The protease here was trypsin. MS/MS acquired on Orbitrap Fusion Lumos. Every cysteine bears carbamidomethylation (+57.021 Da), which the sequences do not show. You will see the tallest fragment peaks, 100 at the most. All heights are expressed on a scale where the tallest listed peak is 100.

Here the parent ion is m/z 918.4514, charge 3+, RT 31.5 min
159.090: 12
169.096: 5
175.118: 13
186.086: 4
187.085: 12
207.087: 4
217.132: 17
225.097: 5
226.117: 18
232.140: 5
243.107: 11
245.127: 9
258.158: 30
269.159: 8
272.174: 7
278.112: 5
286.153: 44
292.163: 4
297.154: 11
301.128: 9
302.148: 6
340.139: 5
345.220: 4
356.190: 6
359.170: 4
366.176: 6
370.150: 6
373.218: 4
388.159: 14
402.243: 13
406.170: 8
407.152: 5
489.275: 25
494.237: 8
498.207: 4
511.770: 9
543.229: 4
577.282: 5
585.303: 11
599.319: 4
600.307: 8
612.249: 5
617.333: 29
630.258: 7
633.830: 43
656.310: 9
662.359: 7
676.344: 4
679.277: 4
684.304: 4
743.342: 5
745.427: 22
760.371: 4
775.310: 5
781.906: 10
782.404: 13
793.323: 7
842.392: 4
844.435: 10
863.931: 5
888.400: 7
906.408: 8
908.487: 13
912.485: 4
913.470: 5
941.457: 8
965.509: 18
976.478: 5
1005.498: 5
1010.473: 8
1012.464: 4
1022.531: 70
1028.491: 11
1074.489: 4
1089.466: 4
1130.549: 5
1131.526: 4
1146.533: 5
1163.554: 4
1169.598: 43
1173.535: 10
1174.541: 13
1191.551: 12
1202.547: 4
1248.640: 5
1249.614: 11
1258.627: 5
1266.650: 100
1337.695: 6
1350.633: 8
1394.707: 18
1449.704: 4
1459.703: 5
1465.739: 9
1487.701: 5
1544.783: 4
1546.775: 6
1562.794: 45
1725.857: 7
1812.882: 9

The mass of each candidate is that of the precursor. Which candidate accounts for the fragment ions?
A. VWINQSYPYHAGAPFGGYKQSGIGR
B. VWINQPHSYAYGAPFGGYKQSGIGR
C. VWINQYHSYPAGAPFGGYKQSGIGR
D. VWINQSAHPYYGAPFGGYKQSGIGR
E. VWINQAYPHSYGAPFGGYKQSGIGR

It is C, VWINQYHSYPAGAPFGGYKQSGIGR. Matched b and y ion counts: 21 for A, 20 for B, 28 for C, 20 for D and 20 for E.

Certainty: 99%
Assigned peaks:
y12	1266.650
y10	1022.531
y16	1562.794
b2	286.153
y11	1169.598
y12^2	633.830
a2	258.158
y6	617.333
y5	489.275
y7	745.427
y9	965.509
internal PAG	226.117
y14	1394.707
internal PF-28	217.132
internal YHS	388.159
y4	402.243
y8	908.487
b9-18 iso1	1174.541
y16^2 iso1	782.404
y1	175.118
b9	1191.551
imm(W)	159.090
internal NQ	243.107
y12-17	1249.614
b8	1028.491
internal PAGA	297.154
y11^2	585.303
b9-18	1173.535
y16^2	781.906
y15	1465.739
internal YH	301.128
y18	1812.882
internal PF	245.127
y10^2	511.770
y6-17	600.307
b8-18	1010.473
b7	941.457
internal NQY	406.170
y17	1725.857
internal YHS-18	370.150
internal INQ	356.190
y13	1337.695
internal PFG	302.148
b13	1487.701
internal HS	225.097
a13	1459.703
internal PA	169.096
y10-17	1005.498
y12-18	1248.640
internal GGY	278.112
y2	232.140
internal YK	292.163
y7^2	373.218
internal NQYH	543.229
y16-18	1544.783
y6-18	599.319
a9	1163.554
internal PFGG	359.170
internal HS-18	207.087
y3	345.220